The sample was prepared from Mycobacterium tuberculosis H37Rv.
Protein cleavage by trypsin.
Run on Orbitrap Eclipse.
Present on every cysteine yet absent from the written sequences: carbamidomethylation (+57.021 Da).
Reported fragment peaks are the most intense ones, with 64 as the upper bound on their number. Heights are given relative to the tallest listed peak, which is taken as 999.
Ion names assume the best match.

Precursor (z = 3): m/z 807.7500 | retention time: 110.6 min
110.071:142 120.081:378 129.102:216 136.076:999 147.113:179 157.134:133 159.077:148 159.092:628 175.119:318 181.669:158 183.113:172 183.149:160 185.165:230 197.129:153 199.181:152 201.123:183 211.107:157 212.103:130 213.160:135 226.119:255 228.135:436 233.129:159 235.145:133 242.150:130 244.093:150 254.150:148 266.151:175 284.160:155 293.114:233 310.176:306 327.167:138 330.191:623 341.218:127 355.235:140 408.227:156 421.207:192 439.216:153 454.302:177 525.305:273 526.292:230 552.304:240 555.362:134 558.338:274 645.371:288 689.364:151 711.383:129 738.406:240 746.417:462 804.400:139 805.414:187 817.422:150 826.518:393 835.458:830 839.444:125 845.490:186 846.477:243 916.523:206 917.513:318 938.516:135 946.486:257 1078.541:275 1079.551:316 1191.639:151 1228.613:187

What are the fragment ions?
147.11 (y1), 310.18 (y2), 439.22 (y3), 552.30 (y4), 738.41 (y6), 835.46 (y7), 1078.54 (y9), 228.14 (b2), 839.44 (b8), 938.52 (b9), 129.10 (y1-H2O), 421.21 (y3-H2O), 946.49 (y8-NH3), 211.11 (b2-NH3), 226.12 (internal-PAG), 266.15 (internal-PSV-H2O), 284.16 (internal-PSV), 327.17 (internal-PAGT), 525.31 (internal-PAGTVV), 526.29 (internal-PSVLE), 136.08 (imm. Y), 159.09 (imm. W), 1079.55 (y9 13C)

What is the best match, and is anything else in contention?
LNWPAGTVVYEIDQPSVLEYK
Est. probability: 99%
Apparently also in the isolation window: LVGALIVDDDSELYAVTSGGGVIR (3+), giving 175.12 (y1), 213.16 (b2), 341.22 (b4), 454.30 (b5), 558.34 (y6), 645.37 (y7), 746.42 (y8), 845.49 (y9), 916.52 (y10)